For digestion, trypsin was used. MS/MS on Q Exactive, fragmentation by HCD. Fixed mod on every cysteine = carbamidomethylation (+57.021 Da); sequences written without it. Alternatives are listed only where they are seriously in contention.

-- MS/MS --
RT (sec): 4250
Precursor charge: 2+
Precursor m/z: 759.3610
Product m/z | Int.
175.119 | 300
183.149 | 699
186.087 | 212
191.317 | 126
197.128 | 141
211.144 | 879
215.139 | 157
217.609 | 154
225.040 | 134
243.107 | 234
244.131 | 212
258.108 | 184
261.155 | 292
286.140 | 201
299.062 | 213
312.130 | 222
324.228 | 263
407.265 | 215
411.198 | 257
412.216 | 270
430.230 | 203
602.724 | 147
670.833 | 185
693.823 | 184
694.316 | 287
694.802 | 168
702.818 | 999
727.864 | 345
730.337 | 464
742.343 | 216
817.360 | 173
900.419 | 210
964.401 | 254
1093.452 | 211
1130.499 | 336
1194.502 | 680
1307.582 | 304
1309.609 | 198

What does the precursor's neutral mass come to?
1516.707 Da, where the mass equals 2 times (m/z − 1.00728).

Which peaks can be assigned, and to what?
261.16: y(2) +NK
730.34: y(6)
817.36: y(7) +S
964.40: y(8) +M[Oxidation]
1093.45: y(9) +E
1194.50: y(10) +T
1307.58: y(11) +L
702.82: y(12)^2 +P
211.14: b(2) +LP
324.23: b(3) +L
244.13: y(2)-NH3
1130.50: y(10)-CH4SO
407.27: b(4)-H2O
183.15: a(2)
197.13: internal-LT-H2O
215.14: internal-LT

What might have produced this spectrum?
* LPLTEM[Oxidation]SPENENK (prob. 0.99)